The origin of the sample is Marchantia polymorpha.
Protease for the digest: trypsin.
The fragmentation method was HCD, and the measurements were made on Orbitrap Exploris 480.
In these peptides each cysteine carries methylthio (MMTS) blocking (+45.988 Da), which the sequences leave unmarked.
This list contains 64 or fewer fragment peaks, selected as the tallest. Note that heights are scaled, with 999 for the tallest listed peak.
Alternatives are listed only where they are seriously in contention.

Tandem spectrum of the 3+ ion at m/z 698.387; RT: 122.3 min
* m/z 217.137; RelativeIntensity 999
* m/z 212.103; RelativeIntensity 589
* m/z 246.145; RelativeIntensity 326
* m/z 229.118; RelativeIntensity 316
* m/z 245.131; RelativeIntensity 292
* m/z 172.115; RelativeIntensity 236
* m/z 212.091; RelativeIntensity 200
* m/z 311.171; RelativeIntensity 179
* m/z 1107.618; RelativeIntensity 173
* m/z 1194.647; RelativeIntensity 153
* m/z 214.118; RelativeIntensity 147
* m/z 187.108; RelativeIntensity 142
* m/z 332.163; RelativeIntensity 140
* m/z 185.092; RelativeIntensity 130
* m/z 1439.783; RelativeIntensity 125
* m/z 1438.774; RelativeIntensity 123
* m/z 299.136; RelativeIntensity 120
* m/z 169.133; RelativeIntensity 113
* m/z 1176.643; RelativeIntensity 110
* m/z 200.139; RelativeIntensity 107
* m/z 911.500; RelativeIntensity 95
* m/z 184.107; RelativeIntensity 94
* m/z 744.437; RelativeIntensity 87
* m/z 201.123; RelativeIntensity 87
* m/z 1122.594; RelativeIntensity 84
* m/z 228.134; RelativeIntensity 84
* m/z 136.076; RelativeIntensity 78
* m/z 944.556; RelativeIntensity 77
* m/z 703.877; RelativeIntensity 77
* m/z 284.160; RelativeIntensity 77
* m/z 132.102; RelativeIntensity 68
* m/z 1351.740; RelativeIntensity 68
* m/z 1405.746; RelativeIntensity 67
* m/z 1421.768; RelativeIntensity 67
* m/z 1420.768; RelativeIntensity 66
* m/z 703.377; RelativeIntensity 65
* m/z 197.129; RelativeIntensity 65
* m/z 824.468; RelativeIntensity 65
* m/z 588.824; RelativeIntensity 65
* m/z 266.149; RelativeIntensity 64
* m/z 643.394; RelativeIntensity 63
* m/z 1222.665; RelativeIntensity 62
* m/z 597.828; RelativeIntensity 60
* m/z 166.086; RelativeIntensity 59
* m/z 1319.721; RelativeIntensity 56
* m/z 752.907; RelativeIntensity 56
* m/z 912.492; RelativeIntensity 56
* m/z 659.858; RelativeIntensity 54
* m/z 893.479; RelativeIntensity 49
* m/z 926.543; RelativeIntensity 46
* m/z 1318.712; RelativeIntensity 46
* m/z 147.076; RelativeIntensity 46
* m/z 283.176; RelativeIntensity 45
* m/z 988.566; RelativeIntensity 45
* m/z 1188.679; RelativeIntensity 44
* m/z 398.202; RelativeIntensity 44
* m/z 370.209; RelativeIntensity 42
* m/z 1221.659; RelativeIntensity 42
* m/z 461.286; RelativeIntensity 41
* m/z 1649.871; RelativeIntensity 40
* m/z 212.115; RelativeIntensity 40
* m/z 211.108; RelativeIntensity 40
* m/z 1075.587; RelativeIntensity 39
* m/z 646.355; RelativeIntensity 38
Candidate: MISPVPIHLSIYSPNVVNL
Assignment confidence: 0.99
Not ruled out: nothing close
PTMs: none; Calculated mass: 2092.1391 Da; Share of listed intensity explained: 47%; Bonds covered: 10 of 18; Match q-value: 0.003; Neutral mass: 2092.139 Da; Peptide ends: one end was not made by the enzyme
Peak labels:
132.10	y1
246.15	y2
245.13	b2
332.16	b3
988.57	b9
1075.59	b10
1188.68	b11
1351.74	b12
1438.77	b13
1649.87	b15
228.13	y2-H2O
229.12	y2-NH3
1420.77	b13-H2O
217.14	a2
266.15	int. SPV-H2O
284.16	int. SPV
299.14	int. SPN
311.17	int. PNV
398.20	int. SPNV
461.29	int. PIHL
136.08	Y immonium
1421.77	b13-H2O isotope
1439.78	b13 isotope